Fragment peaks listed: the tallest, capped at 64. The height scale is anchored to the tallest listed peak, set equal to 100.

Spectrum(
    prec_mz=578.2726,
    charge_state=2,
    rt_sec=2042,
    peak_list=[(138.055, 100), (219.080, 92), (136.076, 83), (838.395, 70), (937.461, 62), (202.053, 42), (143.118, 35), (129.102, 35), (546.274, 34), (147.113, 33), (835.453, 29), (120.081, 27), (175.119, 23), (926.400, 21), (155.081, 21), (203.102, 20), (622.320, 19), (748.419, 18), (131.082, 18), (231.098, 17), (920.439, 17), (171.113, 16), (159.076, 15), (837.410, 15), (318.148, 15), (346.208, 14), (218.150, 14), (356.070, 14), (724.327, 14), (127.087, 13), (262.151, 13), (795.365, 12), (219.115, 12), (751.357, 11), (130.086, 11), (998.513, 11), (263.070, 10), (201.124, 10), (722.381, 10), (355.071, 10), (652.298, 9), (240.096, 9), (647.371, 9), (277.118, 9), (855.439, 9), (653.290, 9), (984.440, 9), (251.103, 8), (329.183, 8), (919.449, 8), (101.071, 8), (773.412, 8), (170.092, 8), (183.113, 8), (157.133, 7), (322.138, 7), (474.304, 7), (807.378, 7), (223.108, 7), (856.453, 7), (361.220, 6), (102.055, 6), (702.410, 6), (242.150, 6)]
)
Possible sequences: {"AM[Oxidation]VSEFEQAK": "confident, 99%"}
Cleavages seen: 7 of 9
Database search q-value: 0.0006
Ion assignments: 147.11: y1 +K; 218.15: y2 +A; 346.21: y3 +Q; 622.32: y5 +FE; 751.36: y6 +E; 838.40: y7 +S; 937.46: y8 +V; 219.08: b2 +AM[Oxidation]; 318.15: b3 +V; 129.10: y1-18; 130.09: y1-17; 201.12: y2-17; 329.18: y3-17; 919.45: y8-18; 920.44: y8-17; 155.08: b2-64; 546.27: prec-64(2+); 101.07: imm. Q; 102.06: imm. E; 120.08: imm. F
Probable second peptide in the scan: SAYSTSVSGVAK, 2+, precursor 578.80. Ions: 159.08: b2; 322.14: b3; 647.37: y7; 748.42: y8; 835.45: y9; 998.51: y10

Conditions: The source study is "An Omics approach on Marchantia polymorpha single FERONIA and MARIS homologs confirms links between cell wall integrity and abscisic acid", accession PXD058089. Taxonomy: Marchantia polymorpha. Recorded for this sample: run type: fraction series; material: thallus with rhizoids; pooled conditions: Tak-1, Tak-2, Mpfer-1, Mpmri-1; extract: strong cation exchange fractionation; fraction: SCX fraction 5. Peptides were produced with trypsin as the protease. Fragmentation by HCD; spectra measured on Q Exactive Plus.